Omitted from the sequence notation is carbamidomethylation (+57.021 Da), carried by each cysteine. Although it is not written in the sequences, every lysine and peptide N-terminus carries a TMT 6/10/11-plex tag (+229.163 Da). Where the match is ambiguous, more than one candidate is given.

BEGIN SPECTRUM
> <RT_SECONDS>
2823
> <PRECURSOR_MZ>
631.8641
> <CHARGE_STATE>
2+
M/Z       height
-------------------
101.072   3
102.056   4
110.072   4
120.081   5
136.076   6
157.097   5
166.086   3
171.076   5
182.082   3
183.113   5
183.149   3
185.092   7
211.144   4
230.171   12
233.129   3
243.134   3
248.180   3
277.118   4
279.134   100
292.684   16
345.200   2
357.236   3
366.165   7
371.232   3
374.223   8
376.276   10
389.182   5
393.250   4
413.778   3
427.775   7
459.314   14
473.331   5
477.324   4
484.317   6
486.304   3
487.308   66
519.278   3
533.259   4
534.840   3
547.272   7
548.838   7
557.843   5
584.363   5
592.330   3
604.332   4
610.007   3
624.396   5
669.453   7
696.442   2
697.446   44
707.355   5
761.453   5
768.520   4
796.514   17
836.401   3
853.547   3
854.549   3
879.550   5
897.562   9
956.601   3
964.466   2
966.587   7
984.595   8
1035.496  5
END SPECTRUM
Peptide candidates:
- SGIPIVTSPY 99%
Molecular formula: C56[13C]4H96N11[15N]O17
Monoisotopic mass: 1261.7121 Da
Error: +1.2 ppm
Peptide ends: one end was not made by the enzyme
Residues the ladder does not order: S1-G2
Fragment ions: imm(Y) (136.076); internal SP-CO (157.097); y(1) (182.082); internal IP-CO (183.149); internal SP (185.092); internal IP (211.144); whole tag (230.171); y(2) (279.134); y(3) (366.165); b(2) (374.223); a(3) (459.314); b(3) (487.308); b(4) (584.363); a(5) (669.453); b(5) (697.446); a(6) (768.520); b(6) (796.514); b(7)-H2O (879.550); b(7) (897.562); a(8) (956.601); b(8)-H2O (966.587); b(8) (984.595)

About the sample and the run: Derived from Rattus norvegicus. Sample details: material: adenohypophysis; multiplexed conditions: negative control and GnRH (gonadorelin) treated. Protease used: trypsin. Instrument and fragmentation method: Q Exactive HF, HCD.